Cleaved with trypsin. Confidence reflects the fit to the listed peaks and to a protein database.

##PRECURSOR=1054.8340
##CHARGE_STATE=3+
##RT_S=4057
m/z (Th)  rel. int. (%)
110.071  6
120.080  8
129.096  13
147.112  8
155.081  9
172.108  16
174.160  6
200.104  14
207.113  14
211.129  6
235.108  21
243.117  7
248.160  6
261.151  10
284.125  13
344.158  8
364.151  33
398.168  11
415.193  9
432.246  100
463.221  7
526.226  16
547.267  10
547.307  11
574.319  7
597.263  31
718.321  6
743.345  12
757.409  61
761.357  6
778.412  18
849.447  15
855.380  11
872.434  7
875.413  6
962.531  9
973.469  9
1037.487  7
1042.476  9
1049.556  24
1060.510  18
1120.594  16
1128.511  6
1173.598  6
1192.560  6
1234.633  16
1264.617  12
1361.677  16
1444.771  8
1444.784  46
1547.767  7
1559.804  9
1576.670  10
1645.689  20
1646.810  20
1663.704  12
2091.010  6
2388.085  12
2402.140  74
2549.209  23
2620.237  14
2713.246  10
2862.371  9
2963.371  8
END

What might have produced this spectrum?
* QATGGQAFPQMVFDHWSTLSTDPLDPSTK, very high, 99%

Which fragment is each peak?
110.07 [immonium H], 120.08 [immonium F], 147.11 [y1], 172.11 [a2], 200.10 [b2], 248.16 [y2], 284.13 [b3-NH3], 344.16 [int(TGGQ)], 398.17 [b5-NH3], 415.19 [b5], 432.25 [y4], 526.23 [b6-NH3], 547.27 [y5], 597.26 [b7-NH3], 718.32 [int(PQMVFD)], 743.35 [b8-H2O], 757.41 [y7], 761.36 [b8], 872.43 [y8], 973.47 [y9], 1060.51 [y10], 1173.60 [y11], 1192.56 [y21-H2O^2], 1361.68 [y13], 1547.77 [y14], 2388.09 [b22-H2O], 2402.14 [y21], 2549.21 [y22], 2620.24 [y23], 2713.25 [b25-H2O], 2862.37 [y26], 2963.37 [y27]